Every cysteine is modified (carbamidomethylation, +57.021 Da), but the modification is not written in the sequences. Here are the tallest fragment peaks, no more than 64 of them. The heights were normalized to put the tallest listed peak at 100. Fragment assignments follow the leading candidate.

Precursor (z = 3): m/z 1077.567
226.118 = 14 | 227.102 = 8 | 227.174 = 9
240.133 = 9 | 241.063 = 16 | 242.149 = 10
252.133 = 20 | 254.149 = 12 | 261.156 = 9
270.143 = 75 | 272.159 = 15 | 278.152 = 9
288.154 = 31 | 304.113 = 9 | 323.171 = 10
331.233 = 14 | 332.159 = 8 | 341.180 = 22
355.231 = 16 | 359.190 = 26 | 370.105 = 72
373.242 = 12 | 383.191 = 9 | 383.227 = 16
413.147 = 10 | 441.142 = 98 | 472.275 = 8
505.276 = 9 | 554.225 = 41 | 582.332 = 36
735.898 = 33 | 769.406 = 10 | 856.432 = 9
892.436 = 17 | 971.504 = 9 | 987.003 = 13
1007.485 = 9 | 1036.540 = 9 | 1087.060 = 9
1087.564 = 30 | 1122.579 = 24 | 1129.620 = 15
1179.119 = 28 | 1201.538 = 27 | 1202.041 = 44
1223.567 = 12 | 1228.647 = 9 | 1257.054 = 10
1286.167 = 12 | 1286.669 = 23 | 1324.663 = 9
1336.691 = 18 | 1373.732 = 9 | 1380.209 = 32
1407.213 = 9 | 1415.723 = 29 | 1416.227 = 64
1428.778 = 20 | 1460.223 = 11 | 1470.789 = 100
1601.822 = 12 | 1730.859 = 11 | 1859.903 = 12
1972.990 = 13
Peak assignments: 331.233 = y3 | 1129.620 = y10 | 1373.732 = y12 | 1470.789 = y13 | 735.898 = y13++ | 1601.822 = y14 | 1730.859 = y15 | 1859.903 = y16 | 1972.990 = y17 | 987.003 = y17++ | 1036.540 = y18++ | 1087.060 = y19++ | 1122.579 = y20++ | 1179.119 = y21++ | 1228.647 = y22++ | 1286.167 = y23++ | 1336.691 = y24++ | 1380.209 = y25++ | 1415.723 = y26++ | 288.154 = b3 | 472.275 = b5 | 1407.213 = y26-NH3++ | 270.143 = b3-H2O | 383.227 = b4-H2O | 856.432 = b9-H2O | 227.102 = internal PE | 227.174 = internal IL | 254.149 = internal SIA-H2O | 272.159 = internal SIA | 304.113 = internal STD | 359.190 = internal SSIA | 1286.669 = y23++ 13C | 1416.227 = y26++ 13C
Possible identities:
1. LSSIASTDVLATVLEEMPPFPERESSILAK	0.99
Intensity explained: 53% | Backbone bonds with an ion: 18 of 29 | Taxon: Sparus aurata

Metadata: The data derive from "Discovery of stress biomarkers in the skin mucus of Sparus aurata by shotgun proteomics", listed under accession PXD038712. Sample from Sparus aurata. Sample conditions: material: skin mucus; treatment: hypoxia. The digest was prepared with trypsin. Acquired on Q Exactive.